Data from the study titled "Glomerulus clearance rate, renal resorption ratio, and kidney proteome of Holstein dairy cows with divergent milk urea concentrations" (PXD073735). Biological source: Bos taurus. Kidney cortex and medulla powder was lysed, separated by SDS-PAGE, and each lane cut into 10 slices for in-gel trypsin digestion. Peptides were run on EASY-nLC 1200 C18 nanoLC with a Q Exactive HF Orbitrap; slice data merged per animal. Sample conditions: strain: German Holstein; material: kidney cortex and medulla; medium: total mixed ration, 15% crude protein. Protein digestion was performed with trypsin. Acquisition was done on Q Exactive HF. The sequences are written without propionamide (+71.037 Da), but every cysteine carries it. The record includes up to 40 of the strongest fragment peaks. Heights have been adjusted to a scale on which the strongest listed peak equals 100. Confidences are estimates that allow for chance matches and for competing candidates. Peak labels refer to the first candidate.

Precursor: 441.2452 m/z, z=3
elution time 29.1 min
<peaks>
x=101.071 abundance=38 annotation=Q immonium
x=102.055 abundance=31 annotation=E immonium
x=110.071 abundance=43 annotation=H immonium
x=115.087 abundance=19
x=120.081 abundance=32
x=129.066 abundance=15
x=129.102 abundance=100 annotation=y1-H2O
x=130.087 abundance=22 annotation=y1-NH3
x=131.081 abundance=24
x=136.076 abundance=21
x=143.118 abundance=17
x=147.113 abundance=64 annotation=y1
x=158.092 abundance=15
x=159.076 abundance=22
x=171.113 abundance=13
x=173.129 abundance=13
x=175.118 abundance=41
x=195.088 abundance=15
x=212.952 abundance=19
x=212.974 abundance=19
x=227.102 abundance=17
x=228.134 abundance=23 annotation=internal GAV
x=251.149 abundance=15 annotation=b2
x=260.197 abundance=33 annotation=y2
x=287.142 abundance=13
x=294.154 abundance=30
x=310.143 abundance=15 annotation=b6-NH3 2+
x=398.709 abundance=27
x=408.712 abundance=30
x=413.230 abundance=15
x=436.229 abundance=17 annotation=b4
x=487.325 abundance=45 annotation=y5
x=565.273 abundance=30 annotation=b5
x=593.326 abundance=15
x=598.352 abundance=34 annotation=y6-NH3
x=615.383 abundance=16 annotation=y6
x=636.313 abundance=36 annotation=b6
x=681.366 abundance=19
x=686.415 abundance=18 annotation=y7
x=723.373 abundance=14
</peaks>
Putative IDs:
- LHGQEAAQGAVLK 0.99
Modified residues: none
Calculated monoisotopic mass: 1320.7150 Da
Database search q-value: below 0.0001
From protein: Nuclear mitotic apparatus protein 1 (NUMA1, A0ABI0P0E9)
Species: Bos taurus
Neutral mass: 1320.714 Da